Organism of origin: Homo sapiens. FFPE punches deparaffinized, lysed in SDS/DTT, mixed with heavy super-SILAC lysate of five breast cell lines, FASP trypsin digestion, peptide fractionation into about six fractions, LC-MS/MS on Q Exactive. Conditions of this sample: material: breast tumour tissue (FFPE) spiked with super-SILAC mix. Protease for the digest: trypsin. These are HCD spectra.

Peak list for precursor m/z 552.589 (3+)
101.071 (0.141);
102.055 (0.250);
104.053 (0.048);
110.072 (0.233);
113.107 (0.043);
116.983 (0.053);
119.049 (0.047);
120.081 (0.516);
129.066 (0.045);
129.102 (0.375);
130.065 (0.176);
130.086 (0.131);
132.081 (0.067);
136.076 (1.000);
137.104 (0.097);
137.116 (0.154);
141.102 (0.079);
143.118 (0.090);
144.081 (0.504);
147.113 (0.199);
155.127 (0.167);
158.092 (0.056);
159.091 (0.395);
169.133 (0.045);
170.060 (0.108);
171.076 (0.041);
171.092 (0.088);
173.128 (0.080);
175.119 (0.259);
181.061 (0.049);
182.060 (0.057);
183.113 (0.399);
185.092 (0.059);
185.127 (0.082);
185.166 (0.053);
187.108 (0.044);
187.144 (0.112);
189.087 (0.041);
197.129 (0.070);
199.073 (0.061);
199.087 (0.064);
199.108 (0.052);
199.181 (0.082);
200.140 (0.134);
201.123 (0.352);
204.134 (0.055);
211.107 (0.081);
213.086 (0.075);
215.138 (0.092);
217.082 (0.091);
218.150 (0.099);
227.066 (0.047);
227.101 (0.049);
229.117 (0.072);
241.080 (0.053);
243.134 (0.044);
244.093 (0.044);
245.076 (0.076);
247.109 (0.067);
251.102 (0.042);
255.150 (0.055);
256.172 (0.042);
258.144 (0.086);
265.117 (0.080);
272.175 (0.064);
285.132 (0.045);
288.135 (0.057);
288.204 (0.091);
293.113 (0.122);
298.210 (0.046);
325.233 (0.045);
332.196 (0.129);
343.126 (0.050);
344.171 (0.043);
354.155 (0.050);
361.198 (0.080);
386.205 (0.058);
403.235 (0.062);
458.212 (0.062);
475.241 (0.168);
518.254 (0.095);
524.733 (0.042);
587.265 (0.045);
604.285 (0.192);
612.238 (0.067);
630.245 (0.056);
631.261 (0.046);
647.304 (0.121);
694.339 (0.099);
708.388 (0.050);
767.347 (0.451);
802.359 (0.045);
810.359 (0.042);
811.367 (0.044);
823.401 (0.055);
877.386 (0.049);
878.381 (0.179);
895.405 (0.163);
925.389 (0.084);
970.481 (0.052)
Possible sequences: {"WTDGSTLQYENWR": 0.99}
Chemical formula: C74H102N20O24
Intensity explained: 31%
Protein match: Versican core protein (VCAN, P13611)
Order not fixed by the main ion series: W1-T2, D3-L7
Assignments:
| m/z | ion |
|---|---|
| 101.071 | imm Q |
| 102.055 | imm E |
| 136.076 | imm Y |
| 158.092 | y1-NH3 |
| 159.091 | imm W |
| 175.119 | y1 |
| 288.135 | b2 |
| 344.171 | y2-NH3 |
| 361.198 | y2 |
| 458.212 | y3-NH3 |
| 475.241 | y3 |
| 604.285 | y4 |
| 767.347 | y5 |
| 877.386 | y6-H2O |
| 878.381 | y6-NH3 |
| 895.405 | y6 |